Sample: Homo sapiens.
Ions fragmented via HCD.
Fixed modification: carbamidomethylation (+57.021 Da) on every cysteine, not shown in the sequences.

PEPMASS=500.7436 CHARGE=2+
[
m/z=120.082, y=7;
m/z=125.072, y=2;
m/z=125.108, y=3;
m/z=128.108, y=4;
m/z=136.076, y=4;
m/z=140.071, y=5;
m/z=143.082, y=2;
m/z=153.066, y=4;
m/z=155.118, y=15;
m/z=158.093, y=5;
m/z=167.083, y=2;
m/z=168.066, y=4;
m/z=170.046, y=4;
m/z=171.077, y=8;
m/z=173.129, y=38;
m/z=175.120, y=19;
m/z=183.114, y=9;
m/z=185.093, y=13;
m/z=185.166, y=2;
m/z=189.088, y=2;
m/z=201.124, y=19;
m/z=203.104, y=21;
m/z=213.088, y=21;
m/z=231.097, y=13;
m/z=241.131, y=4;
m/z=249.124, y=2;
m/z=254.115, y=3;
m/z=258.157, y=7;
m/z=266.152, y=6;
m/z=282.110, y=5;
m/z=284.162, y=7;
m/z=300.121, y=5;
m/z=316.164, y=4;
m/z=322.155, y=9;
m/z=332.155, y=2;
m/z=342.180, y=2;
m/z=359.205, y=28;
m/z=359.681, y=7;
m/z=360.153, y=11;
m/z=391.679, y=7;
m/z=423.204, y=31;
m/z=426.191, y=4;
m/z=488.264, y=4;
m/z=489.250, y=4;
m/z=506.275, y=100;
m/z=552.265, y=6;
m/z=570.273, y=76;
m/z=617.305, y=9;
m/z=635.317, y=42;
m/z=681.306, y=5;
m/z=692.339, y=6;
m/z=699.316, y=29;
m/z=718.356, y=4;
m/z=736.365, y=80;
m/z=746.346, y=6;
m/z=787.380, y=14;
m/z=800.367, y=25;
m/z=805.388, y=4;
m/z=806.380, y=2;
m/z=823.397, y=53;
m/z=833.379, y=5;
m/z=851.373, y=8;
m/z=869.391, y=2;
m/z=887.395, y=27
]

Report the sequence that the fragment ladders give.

The neutral mass is 999.473 Da for the 2+ precursor at m/z 500.7436.

Here is the y series, read from the C-terminus and starting from water plus a proton (19.018):
y1 175.120: +156.102 = R
y2 322.155: +147.035 = M(+15.99)
y3 423.204: +101.049 = T
y4 570.273: +147.069 = F
y5 699.316: +129.043 = E
y6 800.367: +101.051 = T
y7 887.395: +87.028 = S
Beyond the last y ion, up to the whole peptide (MH+): 113.08 = L/I

Sequence matched: ISTEFTM(ox)R (theoretical mass 999.470 Da). These steps cannot tell L from I.

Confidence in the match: secure, 99%
Ions assigned: 120.08 is immonium F; 158.09 is y1-17; 173.13 is a2; 175.12 is y1; 183.11 is b2-18; 201.12 is b2; 258.16 is y2-64; 284.16 is b3-18; 322.16 is y2; 359.21 is y3-64; 391.68 is y6-18^2; 423.20 is y3; 506.28 is y4-64; 552.27 is y4-18; 570.27 is y4; 635.32 is y5-64; 681.31 is y5-18; 699.32 is y5; 736.37 is y6-64; 800.37 is y6; 823.40 is y7-64; 869.39 is y7-18; 887.40 is y7